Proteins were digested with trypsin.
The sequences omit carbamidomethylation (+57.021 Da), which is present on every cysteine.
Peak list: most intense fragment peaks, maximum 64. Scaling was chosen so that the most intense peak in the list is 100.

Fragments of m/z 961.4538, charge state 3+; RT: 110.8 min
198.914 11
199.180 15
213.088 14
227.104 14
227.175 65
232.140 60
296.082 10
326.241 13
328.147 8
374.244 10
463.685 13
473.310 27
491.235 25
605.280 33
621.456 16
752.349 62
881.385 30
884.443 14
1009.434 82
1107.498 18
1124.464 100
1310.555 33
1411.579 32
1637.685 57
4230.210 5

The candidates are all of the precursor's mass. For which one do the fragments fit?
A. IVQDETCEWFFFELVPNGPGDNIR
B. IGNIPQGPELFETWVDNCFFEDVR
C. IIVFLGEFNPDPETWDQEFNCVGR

IIVFLGEFNPDPETWDQEFNCVGR, labeled C.

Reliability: almost certain
Annotated peaks:
232.140 y2
491.235 y4
605.280 y5
752.349 y6
881.385 y7
1009.434 y8
1124.464 y9
1310.555 y10
1411.579 y11
1637.685 y13
227.175 b2
326.241 b3
473.310 b4
199.180 a2
328.147 internal-PET